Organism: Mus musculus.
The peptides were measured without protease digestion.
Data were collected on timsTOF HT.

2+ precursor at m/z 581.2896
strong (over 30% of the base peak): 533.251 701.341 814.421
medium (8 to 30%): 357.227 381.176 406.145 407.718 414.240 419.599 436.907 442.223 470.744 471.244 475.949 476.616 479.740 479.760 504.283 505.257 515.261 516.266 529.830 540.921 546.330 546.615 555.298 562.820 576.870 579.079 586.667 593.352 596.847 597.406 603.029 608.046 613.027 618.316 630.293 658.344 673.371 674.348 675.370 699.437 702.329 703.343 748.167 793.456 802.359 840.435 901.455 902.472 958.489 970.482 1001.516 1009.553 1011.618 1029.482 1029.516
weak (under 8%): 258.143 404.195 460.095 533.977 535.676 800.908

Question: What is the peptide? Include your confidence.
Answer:
* SSRMAPALSGAN (prob. 99%)

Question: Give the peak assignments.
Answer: 533.25 b5; 630.29 b6; 701.34 b7; 814.42 b8; 407.72 b8(2+); 901.46 b9; 958.49 b10; 479.74 b10(2+); 1029.52 b11; 515.26 b11(2+); 970.48 y10-17; 442.22 b9-18(2+); 470.74 b10-18(2+); 505.26 a5; 1001.52 a11; 258.14 internal LSG

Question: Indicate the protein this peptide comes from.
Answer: Serine/arginine repetitive matrix protein 2 (Srrm2, Q8BTI8), residues 2321 to 2332.